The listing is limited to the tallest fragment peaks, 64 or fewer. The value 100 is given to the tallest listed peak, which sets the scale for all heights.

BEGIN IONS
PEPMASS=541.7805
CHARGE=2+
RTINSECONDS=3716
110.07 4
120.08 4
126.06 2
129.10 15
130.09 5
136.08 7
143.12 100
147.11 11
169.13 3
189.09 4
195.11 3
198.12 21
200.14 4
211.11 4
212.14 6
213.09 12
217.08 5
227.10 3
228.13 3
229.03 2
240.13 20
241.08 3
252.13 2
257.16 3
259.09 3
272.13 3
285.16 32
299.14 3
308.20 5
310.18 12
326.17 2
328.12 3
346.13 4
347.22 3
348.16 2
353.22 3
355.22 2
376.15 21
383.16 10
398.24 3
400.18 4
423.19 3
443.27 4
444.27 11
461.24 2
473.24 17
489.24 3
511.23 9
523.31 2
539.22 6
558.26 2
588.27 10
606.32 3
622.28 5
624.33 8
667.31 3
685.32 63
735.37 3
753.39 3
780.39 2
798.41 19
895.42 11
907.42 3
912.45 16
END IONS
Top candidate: [+57.0215]-LNLPDYYK (very likely, 85%)
Monoisotopic mass: 1081.5444 Da
Matched intensity: 67%
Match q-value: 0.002
Source protein: Bromodomain-containing protein 4 (BRD4, O60885)
Taxon: Homo sapiens
Neutral mass: 1081.546 Da
Residues whose order the peaks leave open: none
Identified fragments: y1-18 at 129.10; y1-17 at 130.09; imm Y at 136.08; a1 at 143.12; y1 at 147.11; int. NL-28 at 200.14; int. PD at 213.09; int. NL at 228.13; a2 at 257.16; b2 at 285.16; y2 at 310.18; int. LPD at 326.17; int. PDY at 376.15; b3 at 398.24; y3 at 473.24; int. LPDY at 489.24; int. PDYY at 539.22; y4 at 588.27; y5-18 at 667.31; y5 at 685.32; y6-18 at 780.39; y6 at 798.41; y7-17 at 895.42; y7 at 912.45

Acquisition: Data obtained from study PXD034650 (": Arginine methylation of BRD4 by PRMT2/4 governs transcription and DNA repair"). The sample was taken from Homo sapiens. Sample details: strain: HEK293T; material: Myc-BRD4 immunoprecipitate gel band; genotype: overexpression of Myc-BRD4. The digest was prepared with trypsin. Spectra from Orbitrap Fusion Lumos, fragmentation method HCD.